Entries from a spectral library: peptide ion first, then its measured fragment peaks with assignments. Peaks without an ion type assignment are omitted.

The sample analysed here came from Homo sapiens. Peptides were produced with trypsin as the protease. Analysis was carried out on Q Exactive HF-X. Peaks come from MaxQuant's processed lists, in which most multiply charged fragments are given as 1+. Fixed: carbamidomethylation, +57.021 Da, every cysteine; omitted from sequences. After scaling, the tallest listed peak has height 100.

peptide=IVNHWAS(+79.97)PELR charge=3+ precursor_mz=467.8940
213.160 8 b2
214.119 1 int(VN)
224.115 7 int(NH-CO)
227.102 1 int(PE)
252.109 45 int(NH)
271.173 5 y2-NH3
288.203 41 y2
292.165 2 y5-H3PO4++
296.153 5 int(HW-CO)
324.146 9 int(HW)
351.178 29 int(VNH)
399.238 3 y3-H2O
417.246 9 y3
436.266 4 a4
438.189 12 int(NHW)
464.263 2 b4
496.292 1 y4-H2O
497.270 1 y4-NH3
514.299 59 y4
583.320 17 y5-H3PO4
595.261 3 y9++
650.338 2 b5
654.357 77 y6-H3PO4
681.296 2 y5
721.385 1 b6
752.336 6 y6
790.400 3 b7-H3PO4
840.437 100 y7-H3PO4
938.412 11 y7
977.497 45 y8-H3PO4
1091.539 26 y9-H3PO4
1190.611 28 y10-H3PO4
1288.586 5 y10
Conf.: 0.99

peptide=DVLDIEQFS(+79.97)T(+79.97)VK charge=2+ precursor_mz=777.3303
201.123 16 int(LD-CO)
213.160 5 int(VL)
215.103 100 b2
215.139 5 int(IE-CO)
229.118 18 int(LD)
243.135 6 int(IE)
246.182 5 y2
328.187 20 b3
329.219 8 y3-H3PO4
342.201 5 int(LDI)
443.213 45 b4
496.216 18 y4-H3PO4
556.302 4 b5
594.192 5 y4
643.286 45 y5-H3PO4
851.307 4 y6-H2O
852.296 7 y6-NH3
900.390 25 y7-H3PO4
980.355 14 y7-H2O
998.360 5 y7
1013.474 41 y8-H3PO4
1111.450 15 y8
1128.498 57 y9-H3PO4
1226.471 11 y9
1241.583 22 y10-H3PO4
Conf.: 0.99

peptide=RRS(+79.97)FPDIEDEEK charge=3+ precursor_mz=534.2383
240.608 24 b3++
258.145 34 y2-H2O
276.155 25 y2
313.210 8 b2
326.169 3 int(PDI)
358.161 3 int(DIE)
374.119 4 int(EDE)
382.231 12 b3-H3PO4
387.188 18 y3-H2O
405.197 9 y3
487.721 4 y8++
520.226 12 y4
529.299 48 b4-H3PO4
570.241 8 int(PDIED)
599.282 6 a4
627.275 18 b4
631.253 4 y5-H2O
649.271 18 y5
741.378 53 b6-H3PO4
762.352 29 y6
822.327 5 b6-NH3
839.356 75 b6
854.465 5 b7-H3PO4
877.379 13 y7
924.446 7 a7
952.443 11 b7
974.431 27 y8
983.506 15 b8-H3PO4
1081.489 24 b8
1098.533 100 b9-H3PO4
1121.498 6 y9
1196.511 70 b9
1227.574 54 b10-H3PO4
1325.553 31 b10
1356.616 38 b11-H3PO4
1454.595 12 b11
1600.697 90 parent
Conf.: 0.99